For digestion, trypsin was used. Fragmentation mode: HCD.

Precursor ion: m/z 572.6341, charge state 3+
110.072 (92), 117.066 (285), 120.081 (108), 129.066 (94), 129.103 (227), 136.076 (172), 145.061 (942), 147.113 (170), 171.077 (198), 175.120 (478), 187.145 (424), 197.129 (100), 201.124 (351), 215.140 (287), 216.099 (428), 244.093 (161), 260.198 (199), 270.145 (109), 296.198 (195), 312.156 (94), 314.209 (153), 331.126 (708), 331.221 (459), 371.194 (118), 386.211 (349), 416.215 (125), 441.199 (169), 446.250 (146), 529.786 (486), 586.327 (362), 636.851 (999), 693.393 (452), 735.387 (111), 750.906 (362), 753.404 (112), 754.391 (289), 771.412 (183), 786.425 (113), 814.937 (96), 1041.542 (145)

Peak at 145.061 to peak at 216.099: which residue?
The spacing of 71.038 matches alanine (A), whose residue mass is 71.037.

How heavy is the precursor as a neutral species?
Neutral mass = 3 × (m/z − 1.00728) = 1714.880 Da.

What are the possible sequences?
SGADITISSLPIDDRR (prob. 0.99)

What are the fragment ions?
117.066 is a2 | 129.066 is internal-GA | 145.061 is b2 | 175.120 is y1 | 187.145 is internal-IT-CO | 197.129 is internal-IT-H2O | 201.124 is internal-IS | 215.140 is internal-IT | 216.099 is b3 | 244.093 is internal-GAD | 331.126 is b4 | 331.221 is y2 | 386.211 is y6²⁺ | 441.199 is internal-PIDD | 446.250 is y3 | 529.786 is y9²⁺ | 586.327 is y10²⁺ | 636.851 is y11²⁺ | 693.393 is y12²⁺ | 750.906 is y13²⁺ | 753.404 is y6-H2O | 754.391 is y6-NH3 | 771.412 is y6 | 786.425 is y14²⁺ | 814.937 is y15²⁺ | 1041.542 is y9-NH3